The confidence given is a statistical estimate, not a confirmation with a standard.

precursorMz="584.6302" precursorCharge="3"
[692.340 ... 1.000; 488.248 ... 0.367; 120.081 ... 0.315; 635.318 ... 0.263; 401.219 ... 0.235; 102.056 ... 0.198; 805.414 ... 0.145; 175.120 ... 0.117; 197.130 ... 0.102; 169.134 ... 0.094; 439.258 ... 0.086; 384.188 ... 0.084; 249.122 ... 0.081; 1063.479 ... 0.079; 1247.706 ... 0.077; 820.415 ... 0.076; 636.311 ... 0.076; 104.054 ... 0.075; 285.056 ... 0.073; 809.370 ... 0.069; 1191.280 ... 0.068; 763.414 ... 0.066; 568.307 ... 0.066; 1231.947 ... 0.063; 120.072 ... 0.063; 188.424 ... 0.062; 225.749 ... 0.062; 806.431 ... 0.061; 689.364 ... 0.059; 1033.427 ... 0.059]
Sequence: FTMPVLEELGFSPER - 99%
Matched intensity: 76% | Bonds covered: 8 of 14 | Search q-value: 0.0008 | Protein: Heterodisulfide reductase subunit F (GFC01_12495, A0A6N7IV98) | Order taken from the database: F1-T2, M3-L6, P13-E14
Labelled peaks:
102.056  imm(E)
104.054  imm(M)
120.081  imm(F)
169.134  internal PV-CO
175.120  y1+
197.130  internal PV
249.122  b2+
384.188  y3-NH3+
401.219  y3+
439.258  internal PVLE
488.248  y4+
635.318  y5+
689.364  b6+
692.340  y6+
805.414  y7+

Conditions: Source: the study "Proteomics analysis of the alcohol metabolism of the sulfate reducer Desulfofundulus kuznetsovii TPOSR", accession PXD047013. Sample species: Desulfofundulus sp. TPOSR. Conditions of this sample: strain: TPOSR (DSM 110707); genome: GCF_011393055.1; material: cells; treatment: lactate (20 mM) as electron donor; time: mid-exponential phase. The peptides result from digestion with trypsin. Instrument: Orbitrap Exploris 480, HCD.